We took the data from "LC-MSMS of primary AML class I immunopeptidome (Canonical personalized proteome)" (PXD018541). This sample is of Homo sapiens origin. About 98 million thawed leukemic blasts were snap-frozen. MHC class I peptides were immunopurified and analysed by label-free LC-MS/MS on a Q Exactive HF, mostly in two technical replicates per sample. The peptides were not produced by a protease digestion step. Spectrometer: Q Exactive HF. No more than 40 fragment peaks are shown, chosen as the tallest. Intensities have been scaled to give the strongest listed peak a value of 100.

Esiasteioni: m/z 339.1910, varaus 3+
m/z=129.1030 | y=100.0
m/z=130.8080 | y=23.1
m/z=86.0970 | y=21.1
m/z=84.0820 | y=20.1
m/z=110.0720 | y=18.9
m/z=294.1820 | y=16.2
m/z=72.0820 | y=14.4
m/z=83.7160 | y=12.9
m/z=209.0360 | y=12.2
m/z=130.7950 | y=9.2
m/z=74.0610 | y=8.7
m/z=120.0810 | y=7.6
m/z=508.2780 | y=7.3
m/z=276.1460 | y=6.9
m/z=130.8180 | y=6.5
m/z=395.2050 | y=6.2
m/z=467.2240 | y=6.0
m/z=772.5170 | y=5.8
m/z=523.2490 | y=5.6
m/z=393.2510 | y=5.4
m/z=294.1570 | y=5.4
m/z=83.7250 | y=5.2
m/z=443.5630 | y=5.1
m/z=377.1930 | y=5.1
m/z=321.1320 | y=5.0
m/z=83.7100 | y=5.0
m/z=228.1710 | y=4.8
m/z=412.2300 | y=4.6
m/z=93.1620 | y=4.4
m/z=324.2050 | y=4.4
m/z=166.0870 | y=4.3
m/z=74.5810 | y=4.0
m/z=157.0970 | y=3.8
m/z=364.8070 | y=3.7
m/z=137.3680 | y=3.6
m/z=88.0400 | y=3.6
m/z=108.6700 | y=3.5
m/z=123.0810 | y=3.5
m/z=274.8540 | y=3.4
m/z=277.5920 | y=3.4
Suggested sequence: GVHTIDVKF
How sure: 0.99
PTMs: none
Chemical formula: C47H74N12O13
Theoretical neutral mass: 1014.5498 Da
Precursor error: +1.3 ppm
Matched intensity: 65%
Bonds covered: 6 of 8
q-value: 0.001
Protein match: Filamin-B (FLNB, O75369)
Order taken from the database: G1-V2, I5-D6
What each peak is:
  72.08 imm. V
  74.06 imm. T
  84.08 imm. K-NH3
  86.10 imm. L/I
  88.04 imm. D
  110.07 imm. H
  120.08 imm. F
  129.10 a2
  157.10 b2
  166.09 y1
  228.17 int. VK
  276.15 b3-H2O
  294.16 b3
  294.18 y2
  377.19 b4-H2O
  393.25 y3
  395.21 b4
  467.22 int. HTID